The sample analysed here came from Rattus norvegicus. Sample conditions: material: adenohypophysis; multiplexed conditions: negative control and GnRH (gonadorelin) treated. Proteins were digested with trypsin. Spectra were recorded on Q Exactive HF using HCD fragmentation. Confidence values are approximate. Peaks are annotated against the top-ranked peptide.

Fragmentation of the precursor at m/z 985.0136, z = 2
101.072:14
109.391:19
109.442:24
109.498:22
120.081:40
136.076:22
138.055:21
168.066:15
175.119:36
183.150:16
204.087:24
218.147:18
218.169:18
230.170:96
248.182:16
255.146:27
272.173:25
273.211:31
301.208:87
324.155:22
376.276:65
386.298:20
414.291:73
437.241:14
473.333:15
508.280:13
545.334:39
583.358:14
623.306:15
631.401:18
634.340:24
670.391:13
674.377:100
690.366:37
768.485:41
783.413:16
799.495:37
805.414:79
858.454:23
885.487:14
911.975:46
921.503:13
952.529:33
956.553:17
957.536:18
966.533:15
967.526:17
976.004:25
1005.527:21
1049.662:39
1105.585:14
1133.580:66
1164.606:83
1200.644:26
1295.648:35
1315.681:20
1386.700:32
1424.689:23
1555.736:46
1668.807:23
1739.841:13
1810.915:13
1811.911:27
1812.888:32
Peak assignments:
y1	175.119
y2	272.173
y5	583.358
y6	670.391
y10	1164.606
y11	1295.648
y12	1424.689
y13	1555.736
y14	1668.807
b1	301.208
b2	414.291
b3	545.334
b4	674.377
b5	805.414
y2-NH3	255.146
a1	273.211
a2	386.298
p-H2O++	976.004
imm F	120.081
imm Y	136.076
tag ion	230.170
Putative peptide: [+229.1629]-AIMEMPSFYSPTLPR (firm)
Modified residues: a TMT 6/10/11-plex tag on the N-terminus
Chemical formula: C87[13C]4H142N19[15N]O24S2
Share of listed intensity explained: 48%
Source protein: Double-stranded RNA-specific adenosine deaminase (Adar, P55266)
Protein's organism: Rattus norvegicus